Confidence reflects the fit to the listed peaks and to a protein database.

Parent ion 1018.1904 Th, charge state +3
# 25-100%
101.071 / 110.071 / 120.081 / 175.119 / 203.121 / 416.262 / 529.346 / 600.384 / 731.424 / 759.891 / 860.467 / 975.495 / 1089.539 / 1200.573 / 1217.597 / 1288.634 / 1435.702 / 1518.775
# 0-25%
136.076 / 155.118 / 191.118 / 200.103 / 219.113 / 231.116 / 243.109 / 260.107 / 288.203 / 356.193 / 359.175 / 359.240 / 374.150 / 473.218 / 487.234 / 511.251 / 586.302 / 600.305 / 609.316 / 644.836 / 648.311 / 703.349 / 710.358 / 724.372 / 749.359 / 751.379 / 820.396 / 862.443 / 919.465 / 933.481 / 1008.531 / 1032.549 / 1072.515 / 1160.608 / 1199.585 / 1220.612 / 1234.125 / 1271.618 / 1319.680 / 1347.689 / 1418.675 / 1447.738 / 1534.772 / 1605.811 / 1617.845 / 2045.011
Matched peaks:
m/z 101.071: imm. Q
m/z 110.071: imm. H
m/z 120.081: imm. F
m/z 175.119: y1
m/z 191.118: internal FA-CO
m/z 200.103: internal QA
m/z 203.121: a2
m/z 219.113: internal FA
m/z 231.116: b2
m/z 243.109: internal QN
m/z 260.107: internal MQ
m/z 288.203: y2
m/z 356.193: internal QNL
m/z 359.175: b3
m/z 359.240: y3
m/z 374.150: internal MQN
m/z 416.262: y4
m/z 473.218: b4
m/z 487.234: internal MQNL
m/z 511.251: internal PDVQA
m/z 529.346: y5
m/z 586.302: b5
m/z 600.384: y6
m/z 724.372: b13++
m/z 731.424: y7
m/z 751.379: b14-NH3++
m/z 759.891: b14++
m/z 860.467: y8
m/z 975.495: y9
m/z 1008.531: b9
m/z 1072.515: y10-NH3
m/z 1089.539: y10
m/z 1199.585: y11-H2O
m/z 1200.573: y11-NH3
m/z 1217.597: y11
m/z 1220.612: b11
m/z 1234.125: y23++
m/z 1271.618: y12-NH3
m/z 1288.634: y12
m/z 1319.680: b12
m/z 1347.689: y25++
m/z 1418.675: y13-NH3
m/z 1435.702: y13
m/z 1447.738: b13
m/z 1518.775: b14
m/z 1534.772: y14
m/z 1605.811: y15
m/z 1617.845: b15
m/z 2045.011: y19
Best match: VMQNLLTAHPDVQAVFAQNDEMALGALR
How sure: 0.90
Modified residues: none
Formula: C132H214N38O41S2
Explained intensity: 86%
Backbone bonds with an ion: 22 of 27
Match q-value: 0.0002
Measured neutral mass: 3051.549 Da
Stretches of unproven order: V1-M2, L6-H9, P10-D11

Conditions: The digestion used trypsin. Fragmentation was done with HCD.